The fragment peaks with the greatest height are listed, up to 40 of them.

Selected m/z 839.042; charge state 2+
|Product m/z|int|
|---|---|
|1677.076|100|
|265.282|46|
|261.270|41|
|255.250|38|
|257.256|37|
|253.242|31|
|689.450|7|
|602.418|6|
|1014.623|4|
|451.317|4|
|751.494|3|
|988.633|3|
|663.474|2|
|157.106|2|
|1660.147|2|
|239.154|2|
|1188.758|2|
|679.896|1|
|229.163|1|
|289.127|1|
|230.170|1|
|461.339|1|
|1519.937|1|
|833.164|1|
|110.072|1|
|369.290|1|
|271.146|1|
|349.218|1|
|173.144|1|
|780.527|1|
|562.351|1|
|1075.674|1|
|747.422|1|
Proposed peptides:
1. (tmtpro)-ALISPLDVIK(tmtpro): 90%
Molecular formula: C66[13C]14H139N13[15N]4O20 | Theoretical neutral mass: 1676.0733 Da | Backbone bonds with an ion: 5 of 9 | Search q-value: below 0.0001 | Taxon: Cricetulus griseus | Measured neutral mass: 1676.069 Da
Marked peaks: y1 451.317, a2 461.339, b3 602.418, y3 663.474, b4 689.450, y6 988.633, b7 1014.623, y7 1075.674, y8 1188.758, precursor 1677.076

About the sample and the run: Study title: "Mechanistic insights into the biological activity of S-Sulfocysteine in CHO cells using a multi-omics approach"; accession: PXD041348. Source organism: Cricetulus griseus. Experimental condition: run type: fraction series; strain: CHO-K1 GS; material: cells; extract: tryptic peptides, high pH reversed-phase fraction; fraction: fraction 4. Protein cleavage by trypsin. Instrument: timsTOF Pro.